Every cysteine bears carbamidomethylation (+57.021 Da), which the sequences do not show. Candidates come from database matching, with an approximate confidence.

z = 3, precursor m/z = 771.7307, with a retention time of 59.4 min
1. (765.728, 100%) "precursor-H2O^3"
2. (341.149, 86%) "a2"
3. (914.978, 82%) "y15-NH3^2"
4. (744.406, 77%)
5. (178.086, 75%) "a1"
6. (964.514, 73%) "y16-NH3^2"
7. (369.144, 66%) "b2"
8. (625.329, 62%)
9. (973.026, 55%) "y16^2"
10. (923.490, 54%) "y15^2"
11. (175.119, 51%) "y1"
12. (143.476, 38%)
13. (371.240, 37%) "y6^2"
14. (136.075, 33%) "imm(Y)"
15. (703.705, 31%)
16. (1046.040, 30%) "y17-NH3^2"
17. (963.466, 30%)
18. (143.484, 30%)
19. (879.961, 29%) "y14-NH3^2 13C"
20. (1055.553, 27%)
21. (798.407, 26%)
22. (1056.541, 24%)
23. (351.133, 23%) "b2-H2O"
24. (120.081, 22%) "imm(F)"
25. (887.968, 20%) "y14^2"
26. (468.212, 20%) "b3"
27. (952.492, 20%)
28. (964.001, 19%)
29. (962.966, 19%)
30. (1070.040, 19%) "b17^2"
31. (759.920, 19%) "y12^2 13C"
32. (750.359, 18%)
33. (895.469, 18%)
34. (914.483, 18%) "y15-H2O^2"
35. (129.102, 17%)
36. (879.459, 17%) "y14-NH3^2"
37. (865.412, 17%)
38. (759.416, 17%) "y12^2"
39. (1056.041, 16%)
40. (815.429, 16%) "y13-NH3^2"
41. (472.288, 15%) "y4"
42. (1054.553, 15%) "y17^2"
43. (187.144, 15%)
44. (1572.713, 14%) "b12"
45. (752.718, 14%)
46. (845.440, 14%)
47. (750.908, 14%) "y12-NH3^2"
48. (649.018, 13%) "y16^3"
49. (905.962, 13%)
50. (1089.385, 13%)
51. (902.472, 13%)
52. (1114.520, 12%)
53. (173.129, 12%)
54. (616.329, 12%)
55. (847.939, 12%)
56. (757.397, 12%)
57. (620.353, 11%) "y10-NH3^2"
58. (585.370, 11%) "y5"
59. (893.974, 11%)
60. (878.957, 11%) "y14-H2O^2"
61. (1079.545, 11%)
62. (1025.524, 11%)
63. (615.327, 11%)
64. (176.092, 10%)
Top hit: [Acetyl]-YYVAQENFPFRDRIPSLR
Match confidence: 80%
Observed mass: 2312.170 Da

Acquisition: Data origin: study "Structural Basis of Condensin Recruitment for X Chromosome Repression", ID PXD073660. Sample from Caenorhabditis elegans. Sample details: treatment: BS3 cross-linking; dose: 0.5 mM BS3; extract: in-gel trypsin digest of cross-linked bands. The protease here was trypsin. Mass spectrometer used: Orbitrap Ascend.